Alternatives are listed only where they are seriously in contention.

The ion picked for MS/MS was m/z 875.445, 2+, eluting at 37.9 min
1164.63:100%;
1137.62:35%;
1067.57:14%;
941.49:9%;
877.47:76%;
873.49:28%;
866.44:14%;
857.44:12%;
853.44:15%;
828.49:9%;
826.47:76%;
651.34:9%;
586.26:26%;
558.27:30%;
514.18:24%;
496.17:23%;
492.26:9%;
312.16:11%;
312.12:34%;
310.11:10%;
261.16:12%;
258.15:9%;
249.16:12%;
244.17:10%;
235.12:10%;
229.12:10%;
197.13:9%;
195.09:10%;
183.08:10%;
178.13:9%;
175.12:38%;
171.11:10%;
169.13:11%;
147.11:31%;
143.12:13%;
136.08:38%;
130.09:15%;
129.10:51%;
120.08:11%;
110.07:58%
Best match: LYGDHPTLTETALYR [0.90]
PTMs: none; Theoretical neutral mass: 1748.8733 Da; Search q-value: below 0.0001; Precursor neutral mass: 1748.875 Da; Stretches of unproven order: L1-D4, T7-L8, T9-Y14
Assigned peaks: y10 = 1164.63, immonium H = 110.07, immonium Y = 136.08, y1 = 175.12, a5 = 558.27, b5 = 586.26, y7 = 853.44, y9 = 1067.57, prec-H2O^2 = 866.44, a2 = 249.16, int GDH = 310.11, y11^2 = 651.34

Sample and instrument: Peptides were generated by digestion with trypsin. Frag. method: HCD.